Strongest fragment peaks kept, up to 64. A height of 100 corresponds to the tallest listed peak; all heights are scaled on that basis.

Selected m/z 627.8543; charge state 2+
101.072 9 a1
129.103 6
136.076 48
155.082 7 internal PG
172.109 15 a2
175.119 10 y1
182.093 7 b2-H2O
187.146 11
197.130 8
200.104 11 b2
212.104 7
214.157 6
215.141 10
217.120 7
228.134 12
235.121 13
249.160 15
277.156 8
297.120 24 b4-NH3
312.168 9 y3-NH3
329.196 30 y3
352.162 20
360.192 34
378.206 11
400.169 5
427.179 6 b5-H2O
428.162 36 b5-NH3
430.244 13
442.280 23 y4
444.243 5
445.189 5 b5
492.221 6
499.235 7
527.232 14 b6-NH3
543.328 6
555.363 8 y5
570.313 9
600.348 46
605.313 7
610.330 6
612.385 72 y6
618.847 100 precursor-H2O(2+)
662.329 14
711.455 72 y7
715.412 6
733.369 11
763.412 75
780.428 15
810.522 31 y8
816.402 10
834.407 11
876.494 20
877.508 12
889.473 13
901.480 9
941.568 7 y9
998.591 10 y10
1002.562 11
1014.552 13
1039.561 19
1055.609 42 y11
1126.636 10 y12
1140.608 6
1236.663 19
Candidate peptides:
  QAGGMVVGILPGR | 0.99
Modifications: none; Chemical formula: C54H95N17O15S; Calculated monoisotopic mass: 1253.6914 Da; Precursor error: +2.1 ppm; Share of listed intensity explained: 49%; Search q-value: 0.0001; Protein match: TIGR00725 family protein (SAMN02745219_03076, A0A1M6L7T7); Residues: 53-65; Residues whose order the peaks leave open: P11-G12
Likely co-fragmented peptide: RGDYLGATVQVIPHITNEIKER [z=4] - b4 492.221, b6 662.329, b7 733.369, y7 889.473, y8 1002.562

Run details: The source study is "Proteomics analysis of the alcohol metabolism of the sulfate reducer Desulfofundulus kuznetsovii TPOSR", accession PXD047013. Sample species: Desulfofundulus sp. TPOSR. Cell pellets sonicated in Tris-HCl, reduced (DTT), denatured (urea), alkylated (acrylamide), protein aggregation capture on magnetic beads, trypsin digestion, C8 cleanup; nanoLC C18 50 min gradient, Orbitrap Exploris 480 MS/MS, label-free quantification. The digesting enzyme was trypsin. These are HCD spectra acquired on Orbitrap Exploris 480.